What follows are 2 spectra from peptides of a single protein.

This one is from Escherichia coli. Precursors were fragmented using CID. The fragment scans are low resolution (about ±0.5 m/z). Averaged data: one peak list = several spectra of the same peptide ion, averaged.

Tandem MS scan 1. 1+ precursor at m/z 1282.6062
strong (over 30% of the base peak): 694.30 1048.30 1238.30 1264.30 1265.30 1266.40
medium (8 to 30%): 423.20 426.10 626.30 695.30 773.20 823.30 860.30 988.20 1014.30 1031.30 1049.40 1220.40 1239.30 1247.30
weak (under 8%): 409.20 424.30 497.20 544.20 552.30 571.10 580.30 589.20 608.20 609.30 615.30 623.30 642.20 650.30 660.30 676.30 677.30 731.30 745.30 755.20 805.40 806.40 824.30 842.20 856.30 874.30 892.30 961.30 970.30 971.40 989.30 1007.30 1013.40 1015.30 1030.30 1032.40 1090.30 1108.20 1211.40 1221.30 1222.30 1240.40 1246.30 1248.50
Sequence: AYPQEAAEFTR
Estimated probability: 0.99
Assignments:
  423.20 y3
  694.30 y6
  823.30 y7
  1048.30 y9
  860.30 b8
  642.20 b6-H2O
  424.30 y3 13C
  695.30 y6 13C
  824.30 y7 13C
  1049.40 y9 13C

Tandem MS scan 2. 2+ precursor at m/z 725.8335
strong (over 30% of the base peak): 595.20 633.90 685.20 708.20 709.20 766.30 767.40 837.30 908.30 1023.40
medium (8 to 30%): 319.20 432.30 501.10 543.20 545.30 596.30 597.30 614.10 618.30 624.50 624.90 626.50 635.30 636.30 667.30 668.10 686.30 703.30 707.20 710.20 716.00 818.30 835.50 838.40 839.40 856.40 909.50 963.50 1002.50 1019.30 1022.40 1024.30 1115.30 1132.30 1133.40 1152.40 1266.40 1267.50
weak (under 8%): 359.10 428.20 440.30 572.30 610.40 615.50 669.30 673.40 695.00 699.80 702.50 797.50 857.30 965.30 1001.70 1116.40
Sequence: AINEDAAGNYIHY
Estimated probability: 0.99
Assignments:
  319.20 y2
  595.20 y4
  709.20 y5
  766.30 y6
  837.30 y7
  908.30 y8
  1023.40 y9
  1152.40 y10
  1266.40 y11
  633.90 y11++
  428.20 b4
  543.20 b5
  614.10 b6
  685.20 b7
  856.40 b9
  1019.30 b10
  1132.30 b11
  635.30 b12++
  667.30 b7-H2O
  596.30 y4 13C
  686.30 b7 13C
  710.20 y5 13C
  767.40 y6 13C
  838.40 y7 13C
  857.30 b9 13C
  1024.30 y9 13C
  1133.40 b11 13C
  1267.50 y11 13C

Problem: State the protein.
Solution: Transketolase 1 (tktA, P27302).

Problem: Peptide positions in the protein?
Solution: AYPQEAAEFTR (317-327), AINEDAAGNYIHY (395-407).

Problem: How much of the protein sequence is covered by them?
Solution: The peptides include 24 of the 663 residues of the protein (4%).